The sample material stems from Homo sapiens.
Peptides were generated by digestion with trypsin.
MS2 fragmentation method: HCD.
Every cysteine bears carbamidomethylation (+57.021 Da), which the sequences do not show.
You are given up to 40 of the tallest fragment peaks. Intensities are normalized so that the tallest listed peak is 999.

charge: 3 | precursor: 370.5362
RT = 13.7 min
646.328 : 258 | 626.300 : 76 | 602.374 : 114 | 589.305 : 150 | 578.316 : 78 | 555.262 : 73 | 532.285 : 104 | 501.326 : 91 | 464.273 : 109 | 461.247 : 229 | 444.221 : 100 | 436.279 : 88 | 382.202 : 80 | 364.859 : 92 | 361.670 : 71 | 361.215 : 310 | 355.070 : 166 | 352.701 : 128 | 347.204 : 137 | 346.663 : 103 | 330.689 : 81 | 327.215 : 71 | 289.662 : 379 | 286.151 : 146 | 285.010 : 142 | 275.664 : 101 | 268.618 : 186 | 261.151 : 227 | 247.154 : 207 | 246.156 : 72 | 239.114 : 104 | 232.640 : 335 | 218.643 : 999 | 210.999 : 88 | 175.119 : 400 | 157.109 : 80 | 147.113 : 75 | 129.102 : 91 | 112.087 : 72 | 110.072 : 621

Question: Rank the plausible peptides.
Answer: VRAHGGANTAR
Reliability: near certain, 99%
Other candidates: none

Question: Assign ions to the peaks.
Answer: {"110.072": "immonium H", "112.087": "immonium R-NH3", "157.109": "y1-H2O", "175.119": "y1", "232.640": "b4++", "246.156": "y2", "261.151": "b5++", "286.151": "y6-H2O++", "289.662": "b6++", "327.215": "b3", "347.204": "y3", "364.859": "precursor-NH3+++", "382.202": "b8++", "436.279": "a4", "444.221": "y4-NH3", "461.247": "y4", "464.273": "b4", "532.285": "y5", "578.316": "b6", "589.305": "y6", "646.328": "y7"}

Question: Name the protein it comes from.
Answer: Calcium-activated chloride channel regulator 4 (CLCA4, Q14CN2), residues 678 to 688.

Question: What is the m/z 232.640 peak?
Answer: m/z: 232.640 | Ion: b4++ | Description: the first 4 residues (VRAH), charge 2+

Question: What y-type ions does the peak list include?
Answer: y1, y2, y3, y4, y5, y6 and y7.

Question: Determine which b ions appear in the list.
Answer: b3, b4, b5, b6 and b8.